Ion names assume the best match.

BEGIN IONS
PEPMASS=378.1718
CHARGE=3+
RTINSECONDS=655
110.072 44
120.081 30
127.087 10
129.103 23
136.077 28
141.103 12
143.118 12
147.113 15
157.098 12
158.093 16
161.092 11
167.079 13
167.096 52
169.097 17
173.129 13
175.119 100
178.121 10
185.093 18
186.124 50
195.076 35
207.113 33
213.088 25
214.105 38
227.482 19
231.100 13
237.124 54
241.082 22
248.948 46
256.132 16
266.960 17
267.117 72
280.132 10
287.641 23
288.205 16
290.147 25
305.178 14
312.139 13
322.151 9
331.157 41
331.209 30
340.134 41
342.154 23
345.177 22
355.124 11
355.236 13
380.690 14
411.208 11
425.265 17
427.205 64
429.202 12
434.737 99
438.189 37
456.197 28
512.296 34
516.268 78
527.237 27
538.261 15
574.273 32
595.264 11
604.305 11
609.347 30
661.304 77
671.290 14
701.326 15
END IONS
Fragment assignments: 110.072: H immonium; 120.081: F immonium; 158.093: y1-NH3; 175.119: y1; 214.105: y3^2+; 231.100: a2; 241.082: b2-H2O; 287.641: y4^2+; 290.147: y2; 322.151: y5-H2O^2+; 331.157: y5^2+; 355.124: b3-H2O; 380.690: y6^2+; 427.205: y3; 429.202: y7-NH3^2+; 574.273: y4; 661.304: y5
Top hit: EENVSFHDR
Confidence in the match: 99%
Calculated mass: 1131.4945 Da; Share of listed intensity explained: 32%

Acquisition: The proteins underwent trypsin digestion. The fragmentation method was HCD, and the measurements were made on Q Exactive HF.